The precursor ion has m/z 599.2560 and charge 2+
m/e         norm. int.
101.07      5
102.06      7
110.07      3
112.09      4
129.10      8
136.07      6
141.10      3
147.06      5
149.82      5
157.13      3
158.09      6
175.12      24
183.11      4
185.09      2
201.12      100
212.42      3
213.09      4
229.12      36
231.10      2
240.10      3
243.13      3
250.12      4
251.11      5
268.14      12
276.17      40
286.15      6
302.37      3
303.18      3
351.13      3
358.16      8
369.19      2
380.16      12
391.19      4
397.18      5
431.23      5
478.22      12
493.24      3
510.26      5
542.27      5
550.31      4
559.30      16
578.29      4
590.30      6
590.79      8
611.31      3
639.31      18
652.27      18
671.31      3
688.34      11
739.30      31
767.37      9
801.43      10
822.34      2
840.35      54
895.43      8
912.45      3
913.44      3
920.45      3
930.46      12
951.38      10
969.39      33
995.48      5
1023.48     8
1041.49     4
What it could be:
- DLETSC(pam)SDTR - probable, 90%
Theoretical neutral mass: 1196.4979 Da | Cleavages seen: 8 of 9 | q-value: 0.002 | From protein: Dynactin subunit 1 (Dctn1, O08788) | Measured neutral mass: 1196.497 Da
Peak labels: 175.12: y1, 276.17: y2, 391.19: y3, 478.22: y4, 652.27: y5, 739.30: y6, 840.35: y7, 969.39: y8, 229.12: b2, 358.16: b3, 158.09: y1-NH3, 822.34: y7-H2O, 951.38: y8-H2O, 201.12: a2, 213.09: int ET-H2O, 231.10: int ET, 243.13: int LE, 102.06: imm E, 112.09: imm R-NH3

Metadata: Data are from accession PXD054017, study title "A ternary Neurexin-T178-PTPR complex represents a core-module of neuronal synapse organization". The study covers Mus musculus and Rattus norvegicus. The sample: material: brain membrane fraction; treatment: none (input membranes); method: Q Exactive HF-X, HCD top25. Protease: trypsin. These are HCD spectra.